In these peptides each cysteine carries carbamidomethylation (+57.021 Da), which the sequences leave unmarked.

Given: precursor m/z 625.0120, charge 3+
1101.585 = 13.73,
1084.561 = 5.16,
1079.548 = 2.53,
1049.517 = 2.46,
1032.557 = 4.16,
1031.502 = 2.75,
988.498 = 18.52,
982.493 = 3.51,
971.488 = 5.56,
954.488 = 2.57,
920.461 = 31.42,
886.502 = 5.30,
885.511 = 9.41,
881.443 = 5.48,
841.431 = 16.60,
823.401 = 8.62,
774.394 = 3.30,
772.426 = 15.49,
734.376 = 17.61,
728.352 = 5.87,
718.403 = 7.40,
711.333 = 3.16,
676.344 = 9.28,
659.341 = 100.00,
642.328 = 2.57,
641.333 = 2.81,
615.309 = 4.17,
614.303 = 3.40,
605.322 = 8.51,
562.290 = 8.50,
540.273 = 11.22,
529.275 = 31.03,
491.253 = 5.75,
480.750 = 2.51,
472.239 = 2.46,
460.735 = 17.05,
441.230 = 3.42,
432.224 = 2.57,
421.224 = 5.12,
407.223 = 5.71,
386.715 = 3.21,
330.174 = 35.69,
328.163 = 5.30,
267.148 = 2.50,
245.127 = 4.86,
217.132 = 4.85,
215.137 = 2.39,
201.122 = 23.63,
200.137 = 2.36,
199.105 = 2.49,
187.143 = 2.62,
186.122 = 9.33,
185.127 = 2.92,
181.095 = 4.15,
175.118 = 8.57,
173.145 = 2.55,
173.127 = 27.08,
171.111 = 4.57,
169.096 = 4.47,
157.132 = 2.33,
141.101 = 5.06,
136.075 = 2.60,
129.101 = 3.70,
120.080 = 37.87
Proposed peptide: DKQLENLFILPASQTR - confident, 99%
Elemental formula: C83H137N23O26
Intensity explained: 50%
Bond coverage: 9 of 15
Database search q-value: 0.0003
Neutral mass: 1872.014 Da
Residues the ladder does not order: D1-E5, S13-T15
Annotation: 120.080 is immonium F, 141.101 is int. PA-CO, 169.096 is int. PA, 175.118 is y1, 330.174 is y6++, 386.715 is y7++, 421.224 is b7++, 491.253 is y4, 562.290 is y5, 614.303 is b5, 641.333 is y6-H2O, 659.341 is y6, 711.333 is b6-NH3, 728.352 is b6, 772.426 is y7, 841.431 is b7, 885.511 is y8, 971.488 is b8-NH3, 988.498 is b8, 1084.561 is b9-NH3, 1101.585 is b9

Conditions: Digestion of the proteins employed trypsin. Spectra were recorded on Orbitrap Exploris 480 using HCD fragmentation.